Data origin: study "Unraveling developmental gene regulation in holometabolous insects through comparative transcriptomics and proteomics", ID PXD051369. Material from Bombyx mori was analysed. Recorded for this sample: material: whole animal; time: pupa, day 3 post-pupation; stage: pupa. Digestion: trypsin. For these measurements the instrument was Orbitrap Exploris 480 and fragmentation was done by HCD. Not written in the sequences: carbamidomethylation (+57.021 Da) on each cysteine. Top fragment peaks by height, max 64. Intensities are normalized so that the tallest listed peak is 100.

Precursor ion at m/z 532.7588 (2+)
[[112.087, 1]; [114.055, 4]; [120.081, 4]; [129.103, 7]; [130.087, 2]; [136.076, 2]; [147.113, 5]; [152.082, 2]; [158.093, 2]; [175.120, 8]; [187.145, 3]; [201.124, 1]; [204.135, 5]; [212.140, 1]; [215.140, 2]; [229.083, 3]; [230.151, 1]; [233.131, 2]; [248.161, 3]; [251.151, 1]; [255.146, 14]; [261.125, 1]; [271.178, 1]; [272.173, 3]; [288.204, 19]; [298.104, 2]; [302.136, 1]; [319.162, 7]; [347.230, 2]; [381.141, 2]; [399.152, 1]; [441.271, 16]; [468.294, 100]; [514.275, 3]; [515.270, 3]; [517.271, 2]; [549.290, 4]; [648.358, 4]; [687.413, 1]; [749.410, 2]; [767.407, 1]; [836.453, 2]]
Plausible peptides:
#1 (ac)-ADSTVSDVTK | 90%
Modifications: acetylation on the N-terminus
Theoretical neutral mass: 1063.5033 Da
Share of listed intensity explained: 17%
Backbone bonds with an ion: 8 of 9
Protein: SAP domain-containing protein (101743238, A0A8R2AWH9)
Residues: 2-11
Organism: Bombyx mori
Measured neutral mass: 1063.503 Da
Order not fixed by the main ion series: S6-D7
Peak labels: y_1 at 147.113, y_2 at 248.161, y_3 at 347.230, y_5 at 549.290, y_6 at 648.358, y_7 at 749.410, b_1 at 114.055, b_2 at 229.083, y_1-H2O at 129.103, y_1-NH3 at 130.087, y_2-H2O at 230.151, b_3-H2O at 298.104, b_4-H2O at 399.152